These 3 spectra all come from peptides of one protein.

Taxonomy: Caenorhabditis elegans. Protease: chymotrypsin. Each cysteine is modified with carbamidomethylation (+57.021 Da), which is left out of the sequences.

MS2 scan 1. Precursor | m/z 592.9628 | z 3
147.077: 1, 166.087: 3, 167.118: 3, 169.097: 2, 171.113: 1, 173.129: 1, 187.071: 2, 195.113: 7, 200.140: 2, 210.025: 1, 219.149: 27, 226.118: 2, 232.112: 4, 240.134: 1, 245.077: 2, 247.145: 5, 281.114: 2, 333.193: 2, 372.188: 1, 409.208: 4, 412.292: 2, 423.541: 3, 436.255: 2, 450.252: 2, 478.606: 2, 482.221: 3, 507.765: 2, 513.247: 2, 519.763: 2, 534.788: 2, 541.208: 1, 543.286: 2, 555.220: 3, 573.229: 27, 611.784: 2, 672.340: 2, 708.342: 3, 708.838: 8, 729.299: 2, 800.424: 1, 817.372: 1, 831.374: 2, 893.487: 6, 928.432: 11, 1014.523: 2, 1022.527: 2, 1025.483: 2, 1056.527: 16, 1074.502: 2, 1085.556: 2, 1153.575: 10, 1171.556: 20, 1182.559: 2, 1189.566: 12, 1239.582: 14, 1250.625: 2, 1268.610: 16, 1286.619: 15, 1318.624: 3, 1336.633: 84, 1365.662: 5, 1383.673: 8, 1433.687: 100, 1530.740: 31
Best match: FVPPPGCEERAKKDF, probability 99%
Assigned peaks: 1433.69 y12 | 1336.63 y11 | 1530.74 y13 | 219.15 a2 | 1239.58 y10 | 708.84 y12-NH3^2+ | 195.11 int(PP) | 893.49 y7 | 247.15 b2 | 409.21 y3 | 708.34 y12-H2O^2+ | 1318.62 y11-H2O | 166.09 y1 | 167.12 int(PP-CO) | 281.11 y2 | 611.78 b11-H2O^2+ | 1022.53 y8 | 200.14 int(AK) | 1182.56 y9 | 729.30 int(PGCEER) | 541.21 int(PPGCE)

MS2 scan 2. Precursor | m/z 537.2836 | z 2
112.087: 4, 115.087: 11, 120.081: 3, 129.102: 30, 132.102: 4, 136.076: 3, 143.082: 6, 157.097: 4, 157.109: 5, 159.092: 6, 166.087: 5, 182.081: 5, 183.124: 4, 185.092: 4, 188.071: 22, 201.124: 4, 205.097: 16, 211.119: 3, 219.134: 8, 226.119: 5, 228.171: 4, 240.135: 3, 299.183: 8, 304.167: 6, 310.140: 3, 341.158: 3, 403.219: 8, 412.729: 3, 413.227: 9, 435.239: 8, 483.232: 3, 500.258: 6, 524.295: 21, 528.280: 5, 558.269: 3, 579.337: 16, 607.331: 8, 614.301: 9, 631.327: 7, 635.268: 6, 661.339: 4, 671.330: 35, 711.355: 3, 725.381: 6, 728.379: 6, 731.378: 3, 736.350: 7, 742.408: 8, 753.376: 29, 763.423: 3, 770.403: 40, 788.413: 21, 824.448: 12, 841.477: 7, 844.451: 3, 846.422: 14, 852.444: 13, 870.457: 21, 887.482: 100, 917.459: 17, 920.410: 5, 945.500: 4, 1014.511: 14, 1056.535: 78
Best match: RAGQSNRVW, probability 99%
Assigned peaks: 770.40 b7 | 753.38 b7-NH3 | 917.46 y8 | 205.10 y1 | 846.42 y7 | 852.44 b8-NH3 | 413.23 b4 | 614.30 b6 | 435.24 b8^2+ | 742.41 a7 | 159.09 imm. W | 304.17 y2 | 500.26 b5 | 528.28 precursor-H2O^2+ | 661.34 y5 | 112.09 imm. R-NH3 | 211.12 b2-NH3 | 483.23 b5-NH3

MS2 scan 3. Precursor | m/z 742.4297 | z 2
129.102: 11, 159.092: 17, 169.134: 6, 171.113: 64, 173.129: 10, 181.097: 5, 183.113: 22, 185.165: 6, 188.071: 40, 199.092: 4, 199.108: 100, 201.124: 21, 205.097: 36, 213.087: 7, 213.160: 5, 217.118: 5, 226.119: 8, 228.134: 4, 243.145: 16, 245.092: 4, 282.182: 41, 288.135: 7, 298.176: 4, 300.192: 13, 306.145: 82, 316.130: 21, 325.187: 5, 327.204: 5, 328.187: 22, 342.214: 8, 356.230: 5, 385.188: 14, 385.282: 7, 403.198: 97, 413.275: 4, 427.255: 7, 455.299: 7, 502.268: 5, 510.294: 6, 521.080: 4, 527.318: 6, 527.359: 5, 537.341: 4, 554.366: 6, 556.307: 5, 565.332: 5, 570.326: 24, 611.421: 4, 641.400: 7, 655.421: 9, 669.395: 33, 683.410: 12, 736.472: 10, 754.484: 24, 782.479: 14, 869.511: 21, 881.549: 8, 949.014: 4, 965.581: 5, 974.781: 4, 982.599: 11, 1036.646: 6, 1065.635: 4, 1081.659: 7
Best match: VTVINKVDLVPTW, probability 99%
Assigned peaks: 199.11 int(PT) | 403.20 y3 | 306.15 y2 | 171.11 int(PT-CO) | 282.18 b3-H2O | 205.10 y1 | 754.48 b7 | 183.11 b2-H2O | 328.19 int(VDL) | 201.12 b2 | 869.51 b8 | 159.09 imm. W | 243.15 int(NK) | 385.19 y3-H2O | 300.19 b3 | 982.60 b9 | 173.13 a2 | 736.47 b7-H2O | 655.42 b6 | 342.21 int(NKV) | 288.14 y2-H2O | 427.26 int(VDLV) | 1081.66 b10 | 455.30 int(VINK) | 385.28 a4 | 527.32 b5 | 510.29 b5-NH3 | 185.17 int(VI-CO) | 327.20 int(VIN) | 181.10 int(PT-H2O) | 356.23 int(INK) | 502.27 y4 | 213.16 int(VI) | 413.28 b4 | 298.18 int(VPT) | 228.13 int(IN)

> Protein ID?
Nucleolar GTP-binding protein 2 (ngp-1, Q9XXN4).

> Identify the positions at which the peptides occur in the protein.
RAGQSNRVW (214-222), VTVINKVDLVPTW (266-278), FVPPPGCEERAKKDF (474-488).

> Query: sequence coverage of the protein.
Covered residues: 37/651 (6%).